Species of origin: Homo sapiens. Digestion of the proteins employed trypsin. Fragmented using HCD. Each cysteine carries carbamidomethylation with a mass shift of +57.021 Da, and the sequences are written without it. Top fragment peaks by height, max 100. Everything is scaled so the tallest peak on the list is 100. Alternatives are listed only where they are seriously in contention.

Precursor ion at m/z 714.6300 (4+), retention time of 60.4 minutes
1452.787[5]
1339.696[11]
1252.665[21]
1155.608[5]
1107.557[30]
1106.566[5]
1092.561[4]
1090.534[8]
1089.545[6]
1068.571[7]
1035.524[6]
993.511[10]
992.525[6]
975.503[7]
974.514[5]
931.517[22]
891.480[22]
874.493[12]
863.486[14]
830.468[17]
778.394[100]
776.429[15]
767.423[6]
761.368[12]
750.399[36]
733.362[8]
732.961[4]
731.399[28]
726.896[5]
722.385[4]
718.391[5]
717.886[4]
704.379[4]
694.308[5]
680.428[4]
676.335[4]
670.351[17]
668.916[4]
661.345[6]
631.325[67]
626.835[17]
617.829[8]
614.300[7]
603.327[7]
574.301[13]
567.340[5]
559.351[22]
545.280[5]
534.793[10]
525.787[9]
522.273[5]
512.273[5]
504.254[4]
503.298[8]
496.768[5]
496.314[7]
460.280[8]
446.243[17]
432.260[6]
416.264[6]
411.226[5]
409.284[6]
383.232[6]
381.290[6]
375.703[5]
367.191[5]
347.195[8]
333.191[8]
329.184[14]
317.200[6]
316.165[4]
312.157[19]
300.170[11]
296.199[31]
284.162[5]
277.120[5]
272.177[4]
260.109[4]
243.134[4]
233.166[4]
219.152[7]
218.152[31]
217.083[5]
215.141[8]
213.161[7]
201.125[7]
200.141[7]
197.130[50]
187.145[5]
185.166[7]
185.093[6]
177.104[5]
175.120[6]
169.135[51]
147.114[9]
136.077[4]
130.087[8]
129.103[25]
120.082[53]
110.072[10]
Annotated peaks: 110.072 (imm(H)) | 120.082 (imm(F)) | 129.103 (y1-H2O+) | 130.087 (y1-NH3+) | 147.114 (y1+) | 169.135 (int(PV-CO)) | 185.093 (int(SP)) | 185.166 (int(VL-CO)) | 187.145 (int(IT-CO)) | 197.130 (int(PV)) | 200.141 (y2-H2O+) | 201.125 (y2-NH3+) | 213.161 (int(VL)) | 215.141 (int(IT)) | 217.083 (int(TD)) | 218.152 (y2+) | 243.134 (int(LE)) | 277.120 (int(FE)) | 296.199 (int(PVV)) | 300.170 (b2-H2O+) | 312.157 (int(DPV)) | 329.184 (y3-H2O+) | 347.195 (y3+) | 409.284 (int(PVVL)) | 411.226 (int(DPVV)) | 446.243 (int(QGFI)) | 460.280 (y4+) | 496.314 (int(PVVLS)) | 522.273 (int(PSHTV)) | 525.787 (y10-H2O++) | 534.793 (y10++) | 559.351 (y5+) | 614.300 (b5-H2O+) | 617.829 (y12-H2O++) | 626.835 (y12++) | 661.345 (y13-H2O++) | 670.351 (y13++) | 717.886 (y14-H2O++) | 718.391 (y14-H2O++ iso1) | 726.896 (y14++) | 731.399 (y7+) | 750.399 (b13-NH3++) | 761.368 (b6-H2O+) | 767.423 (y15-H2O++) | 776.429 (y15++) | 830.468 (y8+) | 874.493 (y17++) | 931.517 (y9+) | 975.503 (b8-H2O+) | 993.511 (b8+) | 1068.571 (y10+) | 1090.534 (b9-H2O+) | 1155.608 (y11+) | 1252.665 (y12+) | 1339.696 (y13+) | 1452.787 (y14+)
ID: (+42.01)-KFEQGFITDPVVLSPSHTVGDVLEAK
Probability: 0.98
Modified residues: acetylation on the N-terminus
Precursor error: +5.5 ppm
Source protein: Inosine-5'-monophosphate dehydrogenase 1 (IMPDH1, P20839)
Location: 109-134
Species: Homo sapiens
Residues the ladder does not order: K1-T8, P10-V11, G20-D21